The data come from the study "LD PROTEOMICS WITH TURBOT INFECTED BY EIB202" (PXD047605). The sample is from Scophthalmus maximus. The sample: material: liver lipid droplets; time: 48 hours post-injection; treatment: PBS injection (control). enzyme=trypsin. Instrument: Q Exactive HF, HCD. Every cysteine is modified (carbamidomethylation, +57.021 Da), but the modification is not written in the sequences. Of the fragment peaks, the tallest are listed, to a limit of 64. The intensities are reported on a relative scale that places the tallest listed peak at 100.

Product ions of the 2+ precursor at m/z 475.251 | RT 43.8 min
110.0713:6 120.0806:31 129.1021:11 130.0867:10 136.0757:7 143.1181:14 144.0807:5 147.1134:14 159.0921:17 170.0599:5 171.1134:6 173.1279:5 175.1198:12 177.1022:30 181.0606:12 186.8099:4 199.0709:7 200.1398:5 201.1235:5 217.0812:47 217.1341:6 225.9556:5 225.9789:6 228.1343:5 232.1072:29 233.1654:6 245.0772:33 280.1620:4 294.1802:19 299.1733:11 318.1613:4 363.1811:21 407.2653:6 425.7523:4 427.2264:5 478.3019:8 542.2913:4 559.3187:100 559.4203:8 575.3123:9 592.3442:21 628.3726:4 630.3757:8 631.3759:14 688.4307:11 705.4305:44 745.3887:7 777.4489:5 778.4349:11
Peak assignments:
- immonium F, 120.0806
- y1-H2O, 129.1021
- y1-NH3, 130.0867
- y1, 147.1134
- a2, 217.0812
- b2, 245.0772
- y2, 294.1802
- int. LNA, 299.1733
- y3, 407.2653
- y4, 478.3019
- y5-NH3, 575.3123
- y5, 592.3442
- y6, 705.4305
ID: DELNALFK (confidence 99%)
Mods: none
Chemical formula: C43H68N10O14
Share of listed intensity explained: 39%
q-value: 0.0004